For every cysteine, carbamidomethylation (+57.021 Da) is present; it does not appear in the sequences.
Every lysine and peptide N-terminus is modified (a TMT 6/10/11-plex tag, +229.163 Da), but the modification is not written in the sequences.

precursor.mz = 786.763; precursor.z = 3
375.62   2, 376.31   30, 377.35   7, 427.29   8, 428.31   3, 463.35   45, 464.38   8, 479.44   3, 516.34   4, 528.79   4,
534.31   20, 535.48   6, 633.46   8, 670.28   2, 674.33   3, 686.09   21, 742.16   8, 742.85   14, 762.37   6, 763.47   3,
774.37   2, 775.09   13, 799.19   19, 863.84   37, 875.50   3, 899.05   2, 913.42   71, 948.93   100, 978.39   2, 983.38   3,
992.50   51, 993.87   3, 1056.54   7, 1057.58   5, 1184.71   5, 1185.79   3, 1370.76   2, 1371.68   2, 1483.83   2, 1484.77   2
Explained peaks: 376.31 y1+ +K | 463.35 y2+ +S | 534.31 y3+ +A | 633.46 y4+ +V | 762.37 y5+ +E | 875.50 y6+ +L | 674.33 b5+ | 1056.54 b9+ | 528.79 b9++ | 1184.71 b10+ +Q | 1370.76 b11+ +W | 686.09 b11++ | 1483.83 b12+ +L | 742.85 b12++ | 799.19 b13++ +L | 863.84 b14++ +E | 913.42 b15++ +V | 948.93 b16++ +A | 992.50 b17++ +S | 516.34 y3-H2O+ | 427.29 b3-H2O+ | 377.35 y1+ iso1 | 428.31 b3-H2O+ iso1 | 464.38 y2+ iso1 | 535.48 y3+ iso1 | 763.47 y5+ iso1 | 1057.58 b9+ iso1 | 1185.79 b10+ iso1
Assignment: ASGDNPADVQWLLEVASK
Posterior probability: 99%
PTMs: only the fixed ones
Elemental formula: C99[13C]8H170N24[15N]2O33
Explained intensity: 91%
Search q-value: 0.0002
Protein match: NEDD8-activating enzyme E1 catalytic subunit (PAPYR_10570, A0ABQ8U9H5)
Protein's organism: Paratrimastix pyriformis
Measured neutral mass: 2357.267 Da
Order taken from the database: A1-N5, P6-V9

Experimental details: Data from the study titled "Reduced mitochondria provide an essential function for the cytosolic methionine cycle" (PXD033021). This sample is of Paratrimastix pyriformis origin. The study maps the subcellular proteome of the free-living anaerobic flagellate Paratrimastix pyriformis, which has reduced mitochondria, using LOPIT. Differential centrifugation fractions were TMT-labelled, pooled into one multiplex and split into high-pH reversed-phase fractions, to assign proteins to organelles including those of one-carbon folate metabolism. Conditions of this sample: material: cells; tmt channels: differential centrifugation subcellular fractions (LOPIT). Proteins were subjected to digestion with trypsin. Fragmentation by CID; spectra measured on Orbitrap Fusion. The fragment scans are low resolution (about ±0.5 m/z).